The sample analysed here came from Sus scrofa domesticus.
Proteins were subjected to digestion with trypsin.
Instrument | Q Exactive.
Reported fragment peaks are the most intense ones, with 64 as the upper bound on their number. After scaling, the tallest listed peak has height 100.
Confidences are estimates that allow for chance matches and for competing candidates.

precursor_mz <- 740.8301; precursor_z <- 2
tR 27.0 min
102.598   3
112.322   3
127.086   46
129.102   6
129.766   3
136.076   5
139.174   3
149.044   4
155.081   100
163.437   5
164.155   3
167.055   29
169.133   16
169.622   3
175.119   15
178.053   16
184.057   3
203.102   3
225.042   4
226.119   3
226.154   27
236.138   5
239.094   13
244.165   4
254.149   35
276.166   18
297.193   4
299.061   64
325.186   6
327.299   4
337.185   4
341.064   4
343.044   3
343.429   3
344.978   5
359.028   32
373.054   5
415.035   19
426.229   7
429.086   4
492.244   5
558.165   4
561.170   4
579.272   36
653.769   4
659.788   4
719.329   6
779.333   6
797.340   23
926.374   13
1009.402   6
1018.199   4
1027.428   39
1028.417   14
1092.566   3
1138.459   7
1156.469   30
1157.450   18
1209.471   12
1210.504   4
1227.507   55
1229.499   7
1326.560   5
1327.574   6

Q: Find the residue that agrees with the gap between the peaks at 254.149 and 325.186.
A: They sit 71.037 apart, and that matches alanine (A) (residue mass 71.037).

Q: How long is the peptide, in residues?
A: Length: 13 residues.

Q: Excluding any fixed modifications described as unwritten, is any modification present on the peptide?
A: Yes, list dioxidation on W8.

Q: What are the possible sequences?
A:
1. GPVAETEW[+31.9898]SSETR [fairly high]

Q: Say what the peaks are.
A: 175.12 is y1 +R, 276.17 is y2 +T, 492.24 is y4 +SE, 579.27 is y5 +S, 797.34 is y6 +W[+31.9898], 926.37 is y7 +E, 1027.43 is y8 +T, 1156.47 is y9 +E, 1227.51 is y10 +A, 155.08 is b2 +GP, 254.15 is b3 +V, 325.19 is b4 +A, 779.33 is y6-H2O, 1138.46 is y9-H2O, 236.14 is b3-H2O, 127.09 is a2, 226.15 is a3, 297.19 is a4

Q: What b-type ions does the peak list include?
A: b2, b3 and b4.

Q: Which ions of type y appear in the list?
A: y1, y2, y4, y5, y6, y7, y8, y9 and y10.